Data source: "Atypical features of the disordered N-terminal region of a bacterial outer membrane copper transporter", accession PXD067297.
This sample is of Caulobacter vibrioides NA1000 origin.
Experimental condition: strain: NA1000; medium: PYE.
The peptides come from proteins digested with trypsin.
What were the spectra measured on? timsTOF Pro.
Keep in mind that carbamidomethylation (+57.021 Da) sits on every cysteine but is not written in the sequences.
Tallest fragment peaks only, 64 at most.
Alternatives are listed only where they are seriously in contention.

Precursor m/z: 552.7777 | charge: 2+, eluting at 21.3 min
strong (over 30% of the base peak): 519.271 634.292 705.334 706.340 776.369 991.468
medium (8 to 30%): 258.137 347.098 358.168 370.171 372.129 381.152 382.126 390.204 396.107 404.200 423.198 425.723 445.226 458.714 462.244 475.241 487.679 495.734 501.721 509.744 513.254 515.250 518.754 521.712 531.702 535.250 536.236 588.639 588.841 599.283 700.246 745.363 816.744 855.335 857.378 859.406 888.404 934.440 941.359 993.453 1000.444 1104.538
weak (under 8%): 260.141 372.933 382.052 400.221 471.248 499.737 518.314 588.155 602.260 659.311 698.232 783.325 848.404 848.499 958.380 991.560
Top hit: IGSAAADCLAR
Match confidence: 99%
PTMs: only the fixed ones | Molecular formula: C44H77N15O16S | Monoisotopic mass: 1103.5393 Da | Error: +1.4 ppm | Matched intensity: 35% | Backbone bonds with an ion: 7 of 10 | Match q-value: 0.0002 | Protein match: L-aminopeptidase/D-esterase dmpA (CCNA_02269, A0A0H3C8M9) | Residues: 307-317 | Taxon: Caulobacter vibrioides
Peak assignments: {"400.22": "b5", "458.71": "y9-H2O++", "471.25": "b6", "519.27": "y4", "634.29": "y5", "705.33": "y6", "776.37": "y7", "859.41": "b9", "934.44": "y9", "991.47": "y10"}